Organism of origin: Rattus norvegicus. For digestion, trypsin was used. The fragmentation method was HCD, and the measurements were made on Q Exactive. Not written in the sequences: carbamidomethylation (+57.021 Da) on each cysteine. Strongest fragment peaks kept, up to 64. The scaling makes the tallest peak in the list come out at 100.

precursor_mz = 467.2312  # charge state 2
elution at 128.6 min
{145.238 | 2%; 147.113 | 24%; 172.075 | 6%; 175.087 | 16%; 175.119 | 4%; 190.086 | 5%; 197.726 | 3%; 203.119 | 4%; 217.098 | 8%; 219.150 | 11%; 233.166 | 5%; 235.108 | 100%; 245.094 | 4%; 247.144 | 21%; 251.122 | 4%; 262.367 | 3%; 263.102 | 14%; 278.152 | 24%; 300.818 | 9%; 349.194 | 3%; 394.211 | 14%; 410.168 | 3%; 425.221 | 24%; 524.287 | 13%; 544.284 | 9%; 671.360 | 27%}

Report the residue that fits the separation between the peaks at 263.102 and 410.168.
Gap of 147.066 observed, consistent with residue mass 147.068 for phenylalanine (F).

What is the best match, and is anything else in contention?
DFFVFMK
Conf.: confident

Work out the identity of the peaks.
147.113 -> y1, 219.150 -> internal FV-CO, 235.108 -> a2, 245.094 -> b2-H2O, 247.144 -> internal FV, 263.102 -> b2, 278.152 -> y2, 394.211 -> internal FFV, 410.168 -> b3, 425.221 -> y3, 524.287 -> y4, 671.360 -> y5

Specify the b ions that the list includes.
b2 and b3.

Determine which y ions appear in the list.
y1, y2, y3, y4 and y5.

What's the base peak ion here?
The ion observed at m/z 235.108 is a2. It represents the first 2 residues (DF), charge 1+, minus CO.

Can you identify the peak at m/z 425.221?
That peak, m/z 425.221, is y3: the last 3 residues (FMK), charge 1+.